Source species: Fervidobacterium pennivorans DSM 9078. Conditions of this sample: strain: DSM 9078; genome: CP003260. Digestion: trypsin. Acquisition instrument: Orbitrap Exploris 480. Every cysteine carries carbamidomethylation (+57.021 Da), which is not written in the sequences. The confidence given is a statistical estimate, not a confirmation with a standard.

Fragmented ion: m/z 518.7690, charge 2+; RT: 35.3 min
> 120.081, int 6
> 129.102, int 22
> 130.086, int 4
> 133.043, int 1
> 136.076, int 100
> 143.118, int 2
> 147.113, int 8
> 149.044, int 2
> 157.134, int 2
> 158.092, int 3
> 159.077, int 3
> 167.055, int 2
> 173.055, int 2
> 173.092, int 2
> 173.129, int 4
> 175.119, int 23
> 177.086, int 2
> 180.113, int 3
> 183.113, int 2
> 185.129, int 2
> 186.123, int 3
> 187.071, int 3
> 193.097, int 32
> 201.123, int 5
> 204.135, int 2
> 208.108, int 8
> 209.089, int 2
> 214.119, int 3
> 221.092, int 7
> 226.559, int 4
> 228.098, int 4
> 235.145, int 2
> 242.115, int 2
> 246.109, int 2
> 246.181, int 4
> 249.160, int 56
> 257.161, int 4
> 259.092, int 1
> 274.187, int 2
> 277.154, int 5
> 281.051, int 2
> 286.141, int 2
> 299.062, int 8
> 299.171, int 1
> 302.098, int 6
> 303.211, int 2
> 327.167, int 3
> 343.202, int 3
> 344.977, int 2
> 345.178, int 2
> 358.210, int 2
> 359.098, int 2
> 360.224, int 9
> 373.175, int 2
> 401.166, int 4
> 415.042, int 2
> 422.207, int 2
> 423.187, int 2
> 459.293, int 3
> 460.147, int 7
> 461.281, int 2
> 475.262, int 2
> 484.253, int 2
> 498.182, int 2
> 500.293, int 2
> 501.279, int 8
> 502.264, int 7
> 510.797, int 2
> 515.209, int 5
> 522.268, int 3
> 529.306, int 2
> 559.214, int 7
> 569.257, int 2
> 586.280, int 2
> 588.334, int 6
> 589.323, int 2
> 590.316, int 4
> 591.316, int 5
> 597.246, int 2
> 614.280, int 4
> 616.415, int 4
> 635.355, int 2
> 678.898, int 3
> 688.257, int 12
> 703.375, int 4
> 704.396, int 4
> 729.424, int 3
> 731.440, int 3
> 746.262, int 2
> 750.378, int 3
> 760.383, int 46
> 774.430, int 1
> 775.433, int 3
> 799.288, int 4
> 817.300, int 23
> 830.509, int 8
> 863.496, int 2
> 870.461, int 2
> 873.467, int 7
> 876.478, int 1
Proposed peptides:
* YIGDEVNVK	firm
PTMs: none
Calculated mass: 1035.5237 Da
Precursor mass error: -0.2 ppm
Bond coverage: 7 of 8
From protein: Transcription-repair-coupling factor (mfd, H9UEY5)
Position in protein: 343-351
Neutral mass: 1035.523 Da
Residues the ladder does not order: G3-D4
Fragment ions: 129.102 -> y(1)-H2O, 130.086 -> y(1)-NH3, 136.076 -> imm. Y, 147.113 -> y(1), 173.055 -> internal GD, 186.123 -> internal VN-CO, 214.119 -> internal VN, 246.181 -> y(2), 249.160 -> a(2), 277.154 -> b(2), 286.141 -> internal IGD, 302.098 -> internal GDE, 343.202 -> y(3)-NH3, 360.224 -> y(3), 401.166 -> internal GDEV, 459.293 -> y(4), 588.334 -> y(5), 760.383 -> y(7), 873.467 -> y(8)